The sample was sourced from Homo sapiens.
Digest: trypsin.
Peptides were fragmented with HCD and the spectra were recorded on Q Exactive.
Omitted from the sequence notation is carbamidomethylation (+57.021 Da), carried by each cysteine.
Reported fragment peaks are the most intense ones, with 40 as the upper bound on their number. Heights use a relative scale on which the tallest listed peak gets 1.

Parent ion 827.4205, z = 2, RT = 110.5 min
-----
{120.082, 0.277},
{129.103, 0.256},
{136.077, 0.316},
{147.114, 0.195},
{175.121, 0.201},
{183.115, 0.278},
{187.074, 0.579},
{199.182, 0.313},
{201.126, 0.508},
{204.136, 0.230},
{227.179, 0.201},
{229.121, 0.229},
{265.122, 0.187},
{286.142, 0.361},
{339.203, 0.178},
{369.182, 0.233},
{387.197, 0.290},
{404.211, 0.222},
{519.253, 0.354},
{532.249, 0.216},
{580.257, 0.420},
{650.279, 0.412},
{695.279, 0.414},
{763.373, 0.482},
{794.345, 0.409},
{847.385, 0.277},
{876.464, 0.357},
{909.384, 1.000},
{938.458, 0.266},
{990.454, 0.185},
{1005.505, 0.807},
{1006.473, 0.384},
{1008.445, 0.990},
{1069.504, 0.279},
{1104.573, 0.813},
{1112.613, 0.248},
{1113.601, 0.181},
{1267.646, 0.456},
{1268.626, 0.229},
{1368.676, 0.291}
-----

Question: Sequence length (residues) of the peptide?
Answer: Number of residues: 15.

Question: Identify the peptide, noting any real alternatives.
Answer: GEVTYVELLMDAEGK
Probability: 99%

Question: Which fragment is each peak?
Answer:
m/z 129.103: y1-H2O
m/z 136.077: Imm-Y
m/z 147.114: y1
m/z 183.115: int(VT-H2O)
m/z 187.074: b2
m/z 199.182: int(LL-CO)
m/z 201.126: int(VT)
m/z 204.136: y2
m/z 227.179: int(LL)
m/z 229.121: int(EV)
m/z 265.122: int(TY)
m/z 286.142: b3
m/z 369.182: b4-H2O
m/z 387.197: b4
m/z 404.211: y4
m/z 519.253: y5
m/z 532.249: b5-H2O
m/z 650.279: y6
m/z 763.373: y7
m/z 876.464: y8
m/z 1005.505: y9
m/z 1104.573: y10
m/z 1267.646: y11
m/z 1368.676: y12

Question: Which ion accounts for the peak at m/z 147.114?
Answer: m/z 147.114 represents y1, namely the last residue (K), charge 1+.

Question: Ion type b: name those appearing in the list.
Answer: b2, b3 and b4.

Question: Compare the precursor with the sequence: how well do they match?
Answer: By calculation the m/z is 827.4056, which means an error of +18.0 ppm.